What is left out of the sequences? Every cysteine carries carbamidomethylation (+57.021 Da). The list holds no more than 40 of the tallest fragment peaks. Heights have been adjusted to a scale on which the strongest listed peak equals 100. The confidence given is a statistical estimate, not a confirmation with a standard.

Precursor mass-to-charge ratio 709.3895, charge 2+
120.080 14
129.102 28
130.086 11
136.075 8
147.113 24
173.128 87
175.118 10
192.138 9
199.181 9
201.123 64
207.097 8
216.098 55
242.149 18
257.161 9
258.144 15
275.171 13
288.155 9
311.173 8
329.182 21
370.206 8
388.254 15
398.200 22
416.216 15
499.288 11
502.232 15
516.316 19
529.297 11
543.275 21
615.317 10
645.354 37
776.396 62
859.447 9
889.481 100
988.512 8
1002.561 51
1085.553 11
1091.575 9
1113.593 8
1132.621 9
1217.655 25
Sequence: SLSQILMEQLQK (secure)
Mods: none | Molecular formula: C61H108N16O20S | Monoisotopic mass: 1416.7647 Da | Bonds covered: 10 of 11 | Observed mass: 1416.764 Da
Matched peaks: y1-H2O = 129.102, y1-NH3 = 130.086, y1 = 147.113, a2 = 173.128, b2 = 201.123, SQ internal = 216.098, QI internal = 242.149, y2-H2O = 257.161, y2-NH3 = 258.144, y2 = 275.171, b3 = 288.155, LSQ-H2O internal = 311.173, LSQ internal = 329.182, QLQ internal = 370.206, y3 = 388.254, b4-H2O = 398.200, b4 = 416.216, y4-NH3 = 499.288, LMEQ internal = 502.232, y4 = 516.316, b5 = 529.297, y5 = 645.354, y6 = 776.396, y7 = 889.481, y8 = 1002.561, y9-NH3 = 1113.593, y10 = 1217.655

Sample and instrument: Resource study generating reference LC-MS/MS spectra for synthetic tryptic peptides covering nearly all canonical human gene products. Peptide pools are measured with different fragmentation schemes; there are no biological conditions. The sample: run type: standard. MS2 fragmentation method: HCD. These are synthetic peptides, not a digest.